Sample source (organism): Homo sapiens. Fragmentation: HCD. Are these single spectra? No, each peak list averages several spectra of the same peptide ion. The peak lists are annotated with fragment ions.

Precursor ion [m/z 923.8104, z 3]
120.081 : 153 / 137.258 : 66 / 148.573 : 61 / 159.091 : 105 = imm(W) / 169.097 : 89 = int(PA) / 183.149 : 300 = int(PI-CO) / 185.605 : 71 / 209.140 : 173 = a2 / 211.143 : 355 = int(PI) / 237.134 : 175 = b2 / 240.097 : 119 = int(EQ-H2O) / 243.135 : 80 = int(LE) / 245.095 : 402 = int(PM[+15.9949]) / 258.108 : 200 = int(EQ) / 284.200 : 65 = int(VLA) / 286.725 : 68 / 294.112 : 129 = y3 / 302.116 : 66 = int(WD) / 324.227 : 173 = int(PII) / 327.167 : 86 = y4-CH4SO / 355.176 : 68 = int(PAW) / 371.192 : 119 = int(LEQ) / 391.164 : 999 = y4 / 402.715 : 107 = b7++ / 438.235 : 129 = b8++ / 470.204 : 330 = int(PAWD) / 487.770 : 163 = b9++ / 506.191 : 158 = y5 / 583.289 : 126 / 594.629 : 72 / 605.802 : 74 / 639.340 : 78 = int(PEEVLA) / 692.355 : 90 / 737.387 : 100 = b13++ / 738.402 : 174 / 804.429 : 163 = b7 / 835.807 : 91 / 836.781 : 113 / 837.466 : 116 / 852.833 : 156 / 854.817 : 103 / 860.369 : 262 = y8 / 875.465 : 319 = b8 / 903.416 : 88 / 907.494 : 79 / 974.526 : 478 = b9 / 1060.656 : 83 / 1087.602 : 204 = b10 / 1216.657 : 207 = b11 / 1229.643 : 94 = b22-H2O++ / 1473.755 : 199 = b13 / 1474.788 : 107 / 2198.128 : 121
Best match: HVPEEVLAVLEQEPIILPAWDPM[+15.9949]GA (prob. 0.90)
Mods: oxidation on M23
Theoretical neutral mass: 2768.4095 Da
From protein: Bleomycin hydrolase (BLMH, Q13867)
Location: 428-452